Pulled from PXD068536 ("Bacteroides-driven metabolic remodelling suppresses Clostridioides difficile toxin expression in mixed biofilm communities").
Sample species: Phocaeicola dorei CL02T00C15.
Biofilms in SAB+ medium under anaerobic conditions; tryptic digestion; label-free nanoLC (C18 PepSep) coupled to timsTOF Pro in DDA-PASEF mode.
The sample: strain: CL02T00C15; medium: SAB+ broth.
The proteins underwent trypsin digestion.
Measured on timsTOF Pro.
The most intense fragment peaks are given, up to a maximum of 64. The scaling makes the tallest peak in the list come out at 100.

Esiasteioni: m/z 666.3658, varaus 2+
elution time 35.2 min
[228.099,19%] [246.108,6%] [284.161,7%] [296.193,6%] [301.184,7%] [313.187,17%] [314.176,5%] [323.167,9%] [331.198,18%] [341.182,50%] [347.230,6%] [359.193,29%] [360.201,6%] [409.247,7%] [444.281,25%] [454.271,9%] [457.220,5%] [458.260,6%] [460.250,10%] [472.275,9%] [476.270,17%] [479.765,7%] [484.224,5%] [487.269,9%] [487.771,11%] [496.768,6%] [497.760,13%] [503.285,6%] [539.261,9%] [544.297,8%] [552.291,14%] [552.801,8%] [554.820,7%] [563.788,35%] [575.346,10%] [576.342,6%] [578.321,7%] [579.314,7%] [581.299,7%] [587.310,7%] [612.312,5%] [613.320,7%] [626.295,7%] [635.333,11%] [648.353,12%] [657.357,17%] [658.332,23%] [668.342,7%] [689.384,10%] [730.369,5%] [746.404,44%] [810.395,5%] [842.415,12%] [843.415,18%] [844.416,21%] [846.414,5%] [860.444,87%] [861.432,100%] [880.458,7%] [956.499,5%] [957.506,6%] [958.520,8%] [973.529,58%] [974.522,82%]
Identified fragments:
  347.230 y3
  476.270 y4
  575.346 y5
  689.384 y6
  746.404 y7
  860.444 y8
  973.529 y9
  487.269 y9++
  246.108 b3
  359.193 b4
  472.275 b5
  458.260 y4-H2O
  843.415 y8-NH3
  956.499 y9-NH3
  578.321 y11-H2O++
  228.099 b3-H2O
  341.182 b4-H2O
  454.271 b5-H2O
  331.198 a4
  444.281 a5
  657.357 prec-H2O++
Top candidate: GTSIINGNVELSK
Estimated confidence: 0.99
Other possibilities: none close
PTMs: none
Molecular formula: C56H98N16O21
Precursor mass error: +5.9 ppm
Bonds covered: 8 of 12
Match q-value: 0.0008
Measured neutral mass: 1330.717 Da